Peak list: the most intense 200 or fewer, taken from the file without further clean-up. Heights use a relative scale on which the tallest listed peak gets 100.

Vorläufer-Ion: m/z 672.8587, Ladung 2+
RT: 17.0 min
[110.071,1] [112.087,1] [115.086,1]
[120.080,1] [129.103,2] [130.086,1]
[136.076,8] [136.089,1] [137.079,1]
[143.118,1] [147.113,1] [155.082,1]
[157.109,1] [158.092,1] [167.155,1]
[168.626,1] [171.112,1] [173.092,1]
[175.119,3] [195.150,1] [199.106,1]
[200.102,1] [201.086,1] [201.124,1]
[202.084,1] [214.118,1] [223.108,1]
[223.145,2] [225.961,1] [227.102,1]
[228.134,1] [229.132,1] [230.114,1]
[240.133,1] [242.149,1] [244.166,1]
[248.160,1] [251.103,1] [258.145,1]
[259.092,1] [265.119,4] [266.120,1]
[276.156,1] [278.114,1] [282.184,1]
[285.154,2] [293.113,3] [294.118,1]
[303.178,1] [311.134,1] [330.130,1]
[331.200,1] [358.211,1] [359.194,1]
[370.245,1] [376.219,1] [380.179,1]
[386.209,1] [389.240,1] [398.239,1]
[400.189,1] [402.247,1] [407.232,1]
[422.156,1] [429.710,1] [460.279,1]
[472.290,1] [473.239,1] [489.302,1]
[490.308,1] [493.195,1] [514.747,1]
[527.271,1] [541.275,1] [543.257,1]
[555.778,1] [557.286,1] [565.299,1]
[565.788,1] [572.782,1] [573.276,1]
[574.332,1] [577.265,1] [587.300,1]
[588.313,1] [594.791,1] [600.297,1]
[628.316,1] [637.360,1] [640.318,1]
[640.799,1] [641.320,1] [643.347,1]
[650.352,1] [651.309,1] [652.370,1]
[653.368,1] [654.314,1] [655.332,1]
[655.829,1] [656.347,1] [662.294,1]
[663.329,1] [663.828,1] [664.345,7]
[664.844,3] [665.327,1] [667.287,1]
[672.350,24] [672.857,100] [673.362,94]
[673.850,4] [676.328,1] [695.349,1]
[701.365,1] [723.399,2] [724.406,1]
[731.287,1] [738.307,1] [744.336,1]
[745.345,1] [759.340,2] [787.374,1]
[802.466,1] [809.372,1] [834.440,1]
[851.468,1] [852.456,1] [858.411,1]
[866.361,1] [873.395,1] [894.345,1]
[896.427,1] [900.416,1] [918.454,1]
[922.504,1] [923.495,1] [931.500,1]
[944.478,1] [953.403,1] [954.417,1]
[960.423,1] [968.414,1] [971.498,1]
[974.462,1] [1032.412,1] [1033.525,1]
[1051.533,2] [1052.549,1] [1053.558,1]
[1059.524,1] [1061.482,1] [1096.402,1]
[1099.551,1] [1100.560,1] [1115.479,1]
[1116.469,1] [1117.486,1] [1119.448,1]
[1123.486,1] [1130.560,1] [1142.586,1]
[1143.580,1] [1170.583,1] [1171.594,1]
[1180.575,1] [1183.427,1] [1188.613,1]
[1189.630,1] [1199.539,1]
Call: REQEMIALQAR 99%
Mods: none
Formula: C55H97N19O18S
Calculated monoisotopic mass: 1343.6980 Da
Intensity explained: 62%
Cleavages seen: 8 of 10
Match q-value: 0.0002
Measured neutral mass: 1343.703 Da
Order taken from the database: E2-Q3, M5-I6
Peaks accounted for:
- y1, 175.119
- y7, 802.466
- y8, 931.500
- y10, 1188.613
- b4, 543.257
- b6, 787.374
- b7, 858.411
- b7 2+, 429.710
- b8, 971.498
- b9, 1099.551
- b10, 1170.583
- y1-H2O, 157.109
- y1-NH3, 158.092
- y2-NH3, 229.132
- b9-H2O 2+, 541.275
- a3, 386.209
- p-NH3 2+, 664.345
- p 2+, 672.857
- imm R-NH3, 112.087
- p-NH3 2+ M+1, 664.844
- p 2+ M+1, 673.362
- b9 M+1, 1100.560
- b10 M+1, 1171.594

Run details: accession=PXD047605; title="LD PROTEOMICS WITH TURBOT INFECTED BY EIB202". Source species: Scophthalmus maximus. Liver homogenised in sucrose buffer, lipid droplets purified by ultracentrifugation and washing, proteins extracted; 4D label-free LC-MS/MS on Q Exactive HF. Sample conditions: material: liver lipid droplets; time: 48 hours post-injection; treatment: PBS injection (control). Proteolysis was carried out with trypsin. Acquired on Q Exactive HF with HCD.